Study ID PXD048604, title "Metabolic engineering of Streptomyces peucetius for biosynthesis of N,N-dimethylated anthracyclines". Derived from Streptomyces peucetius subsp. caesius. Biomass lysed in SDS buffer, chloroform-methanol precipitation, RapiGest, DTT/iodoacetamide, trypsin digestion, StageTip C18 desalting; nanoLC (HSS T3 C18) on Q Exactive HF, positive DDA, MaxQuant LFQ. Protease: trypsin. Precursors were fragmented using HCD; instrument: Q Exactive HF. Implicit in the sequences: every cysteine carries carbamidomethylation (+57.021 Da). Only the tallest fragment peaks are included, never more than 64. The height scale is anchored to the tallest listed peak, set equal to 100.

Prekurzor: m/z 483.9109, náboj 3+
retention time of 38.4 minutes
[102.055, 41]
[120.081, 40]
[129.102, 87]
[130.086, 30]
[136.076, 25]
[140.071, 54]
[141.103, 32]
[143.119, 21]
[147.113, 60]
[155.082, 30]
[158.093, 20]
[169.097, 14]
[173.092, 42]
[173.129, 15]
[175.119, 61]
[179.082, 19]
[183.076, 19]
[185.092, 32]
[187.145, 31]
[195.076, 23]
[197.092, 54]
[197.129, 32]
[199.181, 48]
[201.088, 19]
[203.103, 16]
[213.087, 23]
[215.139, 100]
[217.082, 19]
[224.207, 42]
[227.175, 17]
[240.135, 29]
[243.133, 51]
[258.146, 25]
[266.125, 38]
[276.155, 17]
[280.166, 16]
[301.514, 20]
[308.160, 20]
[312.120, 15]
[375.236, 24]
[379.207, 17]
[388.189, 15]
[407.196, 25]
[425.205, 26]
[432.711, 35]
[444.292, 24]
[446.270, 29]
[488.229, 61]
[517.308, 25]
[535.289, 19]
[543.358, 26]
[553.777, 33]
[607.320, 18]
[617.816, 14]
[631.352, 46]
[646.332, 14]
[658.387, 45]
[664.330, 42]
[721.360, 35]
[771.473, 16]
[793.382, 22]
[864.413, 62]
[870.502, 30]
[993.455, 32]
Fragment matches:
102.055,a1
129.102,y1-H2O
130.086,y1-NH3
147.113,y1
203.103,a2
213.087,b2-H2O
258.146,y2-H2O
276.155,y2
388.189,y6-H2O²⁺
407.196,y3
432.711,y7²⁺
488.229,y8-H2O²⁺
535.289,y4
553.777,y9²⁺
664.330,y5
793.382,y6
864.413,y7
993.455,y8
Peptide: ETLLEAEEKMEK [0.99]
PTMs: none | Matched intensity: 32% | Backbone bonds with an ion: 9 of 11 | Source protein: Ribosome-recycling factor (frr, A0ABY6IET0) | Position in protein: 4-15 | Taxon: Streptomyces peucetius | Specificity: one end was not made by the enzyme | Residues whose order the peaks leave open: E1-L3